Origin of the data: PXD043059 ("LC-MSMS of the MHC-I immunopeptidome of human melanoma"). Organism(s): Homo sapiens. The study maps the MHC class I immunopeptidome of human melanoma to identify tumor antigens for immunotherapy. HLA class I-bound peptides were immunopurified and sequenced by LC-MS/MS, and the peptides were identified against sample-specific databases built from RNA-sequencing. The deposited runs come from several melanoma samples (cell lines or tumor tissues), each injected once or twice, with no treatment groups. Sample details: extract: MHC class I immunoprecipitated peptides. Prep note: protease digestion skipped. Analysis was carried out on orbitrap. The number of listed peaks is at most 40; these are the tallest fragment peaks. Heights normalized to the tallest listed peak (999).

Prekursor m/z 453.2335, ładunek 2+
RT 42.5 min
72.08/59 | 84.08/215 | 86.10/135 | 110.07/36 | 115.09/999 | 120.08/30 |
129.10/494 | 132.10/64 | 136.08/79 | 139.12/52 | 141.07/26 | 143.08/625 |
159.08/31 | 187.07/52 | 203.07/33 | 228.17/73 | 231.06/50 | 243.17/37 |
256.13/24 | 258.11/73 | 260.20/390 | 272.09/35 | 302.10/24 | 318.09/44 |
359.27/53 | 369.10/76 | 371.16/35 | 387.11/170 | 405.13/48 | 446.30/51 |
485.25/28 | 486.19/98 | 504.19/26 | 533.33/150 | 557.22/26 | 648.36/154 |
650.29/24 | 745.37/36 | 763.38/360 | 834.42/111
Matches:
* AADDSSVKL (prob. 0.99)
Modified residues: none; Calculated monoisotopic mass: 904.4502 Da; Matched intensity: 75%; Cleavages seen: 8 of 8; From protein: Pre-mRNA-processing factor 19 (PRPF19, Q9UMS4); Residues: 410-418; Protein's organism: Homo sapiens; Measured neutral mass: 904.452 Da; Order not shown by the fragments: none
Peak labels:
- 72.08: immonium V
- 84.08: immonium K-NH3
- 86.10: immonium L/I
- 115.09: a2
- 132.10: y1
- 143.08: b2
- 159.08: int. AD-CO
- 187.07: int. AD
- 203.07: int. DS
- 228.17: int. VK
- 231.06: int. DD
- 243.17: y2-NH3
- 258.11: b3
- 260.20: y2
- 302.10: int. ADD
- 318.09: int. DDS
- 359.27: y3
- 405.13: int. DDSS
- 446.30: y4
- 533.33: y5
- 648.36: y6
- 745.37: y7-H2O
- 763.38: y7
- 834.42: y8